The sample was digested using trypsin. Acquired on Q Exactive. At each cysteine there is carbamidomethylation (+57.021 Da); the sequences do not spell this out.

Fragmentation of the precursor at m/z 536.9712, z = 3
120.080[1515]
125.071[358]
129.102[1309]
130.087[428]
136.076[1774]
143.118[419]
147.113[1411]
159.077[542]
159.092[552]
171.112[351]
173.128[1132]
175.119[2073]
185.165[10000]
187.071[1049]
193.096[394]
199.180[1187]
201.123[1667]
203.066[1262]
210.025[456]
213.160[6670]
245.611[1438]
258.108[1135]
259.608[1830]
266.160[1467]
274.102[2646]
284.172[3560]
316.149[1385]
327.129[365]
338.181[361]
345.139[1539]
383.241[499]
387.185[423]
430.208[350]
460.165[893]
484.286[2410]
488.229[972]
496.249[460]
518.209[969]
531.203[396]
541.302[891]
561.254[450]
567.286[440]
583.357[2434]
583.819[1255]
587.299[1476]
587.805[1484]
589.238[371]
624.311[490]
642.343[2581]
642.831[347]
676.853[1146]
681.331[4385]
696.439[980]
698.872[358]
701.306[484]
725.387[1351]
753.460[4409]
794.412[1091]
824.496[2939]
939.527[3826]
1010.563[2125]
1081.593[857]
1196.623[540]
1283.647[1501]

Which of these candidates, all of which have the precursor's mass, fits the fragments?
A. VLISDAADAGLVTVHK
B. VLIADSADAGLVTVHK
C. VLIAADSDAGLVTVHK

Final answer: A, VLISDAADAGLVTVHK. Matched fragment ions of the b and y series: 16 for A, 14 for B and 13 for C.

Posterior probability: 99%
Fragment ions:
* 147.11 = y(1)
* 284.17 = y(2)
* 383.24 = y(3)
* 484.29 = y(4)
* 583.36 = y(5)
* 696.44 = y(6)
* 753.46 = y(7)
* 824.50 = y(8)
* 939.53 = y(9)
* 1010.56 = y(10)
* 1081.59 = y(11)
* 541.30 = y(11)(2+)
* 1196.62 = y(12)
* 1283.65 = y(13)
* 698.87 = y(14)(2+)
* 213.16 = b(2)
* 129.10 = y(1)-H2O
* 130.09 = y(1)-NH3
* 266.16 = y(2)-H2O
* 185.17 = a(2)
* 143.12 = internal-GL-CO
* 159.08 = internal-DA-CO
* 171.11 = internal-GL
* 173.13 = internal-IS-CO
* 187.07 = internal-DA
* 201.12 = internal-IS
* 203.07 = internal-SD
* 258.11 = internal-DAA
* 274.10 = internal-SDA
* 316.15 = internal-ISD
* 338.18 = internal-TVH
* 345.14 = internal-SDAA
* 387.19 = internal-ISDA